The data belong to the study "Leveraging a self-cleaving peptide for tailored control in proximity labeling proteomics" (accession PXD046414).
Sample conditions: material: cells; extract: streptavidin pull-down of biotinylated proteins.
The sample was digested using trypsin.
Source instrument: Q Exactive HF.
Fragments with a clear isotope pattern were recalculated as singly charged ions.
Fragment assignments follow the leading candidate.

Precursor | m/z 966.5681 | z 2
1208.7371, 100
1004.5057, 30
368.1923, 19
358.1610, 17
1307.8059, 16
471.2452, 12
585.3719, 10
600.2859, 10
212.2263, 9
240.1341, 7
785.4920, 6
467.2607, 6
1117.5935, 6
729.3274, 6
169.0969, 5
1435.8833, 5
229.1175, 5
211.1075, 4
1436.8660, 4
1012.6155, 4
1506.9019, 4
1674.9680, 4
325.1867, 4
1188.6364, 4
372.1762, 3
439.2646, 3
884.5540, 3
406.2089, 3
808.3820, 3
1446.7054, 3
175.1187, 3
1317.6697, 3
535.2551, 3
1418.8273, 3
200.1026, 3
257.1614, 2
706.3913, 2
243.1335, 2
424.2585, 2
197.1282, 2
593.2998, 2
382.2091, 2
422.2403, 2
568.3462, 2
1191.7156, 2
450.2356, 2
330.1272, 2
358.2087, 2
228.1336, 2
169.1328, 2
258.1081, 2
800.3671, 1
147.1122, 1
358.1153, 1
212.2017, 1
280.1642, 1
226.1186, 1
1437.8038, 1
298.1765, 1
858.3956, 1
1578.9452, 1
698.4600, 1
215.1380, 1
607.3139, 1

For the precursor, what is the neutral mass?
Using (m/z − 1.00728) × 2, the mass is 1931.122 Da.

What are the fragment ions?
y1 = 175.1187 | y5 = 585.3719 | y6 = 698.4600 | y7 = 785.4920 | y8 = 884.5540 | y9 = 1012.6155 | y11 = 1208.7371 | y12 = 1307.8059 | y13 = 1435.8833 | y14 = 1506.9019 | y16 = 1674.9680 | y5-17 = 568.3462 | y11-17 = 1191.7156 | y13-17 = 1418.8273 | b3-18 = 240.1341 | b7-18 = 607.3139 | b8-18 = 706.3913 | internal PA = 169.0969 | internal VP-28 = 169.1328 | internal VP = 197.1282 | internal AQ = 200.1026 | internal QV = 228.1336 | internal SIP-18 = 280.1642 | internal SIP = 298.1765 | internal QVP = 325.1867 | internal PAAQ = 368.1923 | internal QVPV = 424.2585 | internal PAAQV = 467.2607

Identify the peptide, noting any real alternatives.
* GSIPAAQVPVQVSIPSLIR	99%

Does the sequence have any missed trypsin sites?
Missed sites: 0.

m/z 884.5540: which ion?
m/z 884.5540 is y8: the last 8 residues (VSIPSLIR), charge 1+.

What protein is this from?
Zinc finger protein 318 (ZNF318, Q5VUA4), residues 854 to 872.